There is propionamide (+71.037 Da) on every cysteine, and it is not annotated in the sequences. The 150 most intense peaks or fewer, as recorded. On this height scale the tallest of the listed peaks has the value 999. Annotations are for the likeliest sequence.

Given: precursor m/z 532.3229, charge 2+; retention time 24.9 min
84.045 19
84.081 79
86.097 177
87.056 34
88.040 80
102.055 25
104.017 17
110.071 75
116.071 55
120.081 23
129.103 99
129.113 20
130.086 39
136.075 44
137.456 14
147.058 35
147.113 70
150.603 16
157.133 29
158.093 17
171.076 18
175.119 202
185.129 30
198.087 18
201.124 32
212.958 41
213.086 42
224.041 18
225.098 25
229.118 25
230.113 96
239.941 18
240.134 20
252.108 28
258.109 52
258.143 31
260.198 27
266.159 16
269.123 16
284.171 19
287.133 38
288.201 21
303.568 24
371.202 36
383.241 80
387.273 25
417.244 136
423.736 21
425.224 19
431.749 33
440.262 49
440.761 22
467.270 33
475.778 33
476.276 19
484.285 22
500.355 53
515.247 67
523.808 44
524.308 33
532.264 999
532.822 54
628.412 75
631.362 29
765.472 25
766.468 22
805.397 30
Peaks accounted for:
m/z 175.119: y1
m/z 288.201: y2
m/z 387.273: y3
m/z 500.355: y4
m/z 628.412: y5
m/z 765.472: y6
m/z 383.241: y6^2
m/z 440.262: y7^2
m/z 475.778: y8^2
m/z 185.129: b2
m/z 158.093: y1-NH3
m/z 431.749: y7-NH3^2
m/z 467.270: y8-NH3^2
m/z 157.133: a2
m/z 523.808: precursor-NH3^2
m/z 84.045: immonium Q-NH3
m/z 86.097: immonium L/I
m/z 87.056: immonium N
m/z 110.071: immonium H
m/z 129.113: immonium R
m/z 440.761: y7^2 iso1
m/z 476.276: y8^2 iso1
m/z 524.308: precursor-NH3^2 iso1
Suggested sequence: LANHQLVLR, 0.99
Elemental formula: C47H82N16O12
Calculated mass: 1062.6298 Da
Error: +1.3 ppm
Cleavages seen: 8 of 8

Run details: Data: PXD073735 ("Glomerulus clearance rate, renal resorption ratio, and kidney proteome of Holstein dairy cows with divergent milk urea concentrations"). The sample under study is from Bos taurus. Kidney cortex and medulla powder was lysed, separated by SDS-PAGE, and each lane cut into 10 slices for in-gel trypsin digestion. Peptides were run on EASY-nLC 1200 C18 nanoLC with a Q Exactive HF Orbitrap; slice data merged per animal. Experimental condition: strain: German Holstein; material: kidney cortex and medulla; medium: total mixed ration, 15% crude protein. Enzyme used for proteolysis: trypsin. Tandem mass spectra were obtained on Q Exactive HF.